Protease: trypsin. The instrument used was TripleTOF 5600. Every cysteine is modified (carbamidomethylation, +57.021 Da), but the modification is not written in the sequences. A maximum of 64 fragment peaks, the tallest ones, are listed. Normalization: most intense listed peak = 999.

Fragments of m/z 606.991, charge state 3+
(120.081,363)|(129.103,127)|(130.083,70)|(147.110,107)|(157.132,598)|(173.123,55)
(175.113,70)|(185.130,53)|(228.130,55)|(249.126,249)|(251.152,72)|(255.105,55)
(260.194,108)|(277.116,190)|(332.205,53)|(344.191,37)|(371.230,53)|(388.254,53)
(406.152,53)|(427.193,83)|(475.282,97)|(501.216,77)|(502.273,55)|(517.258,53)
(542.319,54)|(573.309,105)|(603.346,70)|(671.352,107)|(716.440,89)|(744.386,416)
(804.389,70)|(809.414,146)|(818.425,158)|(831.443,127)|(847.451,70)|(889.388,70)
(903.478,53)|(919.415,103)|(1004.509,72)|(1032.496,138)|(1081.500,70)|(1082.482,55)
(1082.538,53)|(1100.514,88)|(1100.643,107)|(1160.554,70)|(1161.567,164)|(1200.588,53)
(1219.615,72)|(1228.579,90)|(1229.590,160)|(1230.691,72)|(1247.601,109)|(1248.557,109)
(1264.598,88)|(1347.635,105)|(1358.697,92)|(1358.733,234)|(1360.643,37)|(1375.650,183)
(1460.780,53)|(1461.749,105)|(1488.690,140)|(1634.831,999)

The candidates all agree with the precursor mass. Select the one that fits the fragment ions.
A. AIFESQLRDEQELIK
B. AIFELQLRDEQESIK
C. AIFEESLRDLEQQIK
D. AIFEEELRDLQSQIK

Final answer: D, AIFEEELRDLQSQIK. For the b and y ions, the match counts are 6 for A, 7 for B, 7 for C and 12 for D.

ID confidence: confident, 99%
Peak annotations: imm F at 120.081 | y1-H2O at 129.103 | y1 at 147.110 | a2 at 157.132 | b2 at 185.130 | y2 at 260.194 | int(FE) at 277.116 | y3-NH3 at 371.230 | y3 at 388.254 | y4 at 475.282 | int(EEEL) at 501.216 | y9-NH3++ at 542.319 | y5 at 603.346 | y11-NH3++ at 671.352 | y6 at 716.440 | y12++ at 744.386 | y13-NH3++ at 809.414 | y7 at 831.443 | y9 at 1100.643 | y11 at 1358.733 | y13 at 1634.831